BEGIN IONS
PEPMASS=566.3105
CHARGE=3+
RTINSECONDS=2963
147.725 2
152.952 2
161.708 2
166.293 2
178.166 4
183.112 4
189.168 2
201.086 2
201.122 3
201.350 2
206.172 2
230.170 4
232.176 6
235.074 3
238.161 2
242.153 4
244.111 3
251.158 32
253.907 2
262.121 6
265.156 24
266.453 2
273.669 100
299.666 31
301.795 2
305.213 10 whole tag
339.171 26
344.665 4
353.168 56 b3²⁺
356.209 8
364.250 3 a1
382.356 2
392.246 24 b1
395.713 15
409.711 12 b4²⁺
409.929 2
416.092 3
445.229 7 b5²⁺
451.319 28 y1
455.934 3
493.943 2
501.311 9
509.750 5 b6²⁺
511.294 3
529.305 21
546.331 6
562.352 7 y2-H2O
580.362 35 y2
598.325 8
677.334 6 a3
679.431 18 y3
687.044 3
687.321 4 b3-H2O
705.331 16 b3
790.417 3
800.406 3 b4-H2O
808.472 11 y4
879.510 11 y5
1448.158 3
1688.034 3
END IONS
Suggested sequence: [+304.2071]-SH[+15.9949]C[+57.0215]IAEVEK[+304.2071] (fair, 75%)
Observed mass: 1695.910 Da

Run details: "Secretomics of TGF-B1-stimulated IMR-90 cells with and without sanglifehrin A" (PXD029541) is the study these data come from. Species of origin: Homo sapiens. Conditions of this sample: strain: IMR-90; material: lung fibroblast culture supernatant (secretome); method: TMT multiplexed, Orbitrap Fusion Lumos; extract: tryptic peptides. The peptides result from digestion with trypsin.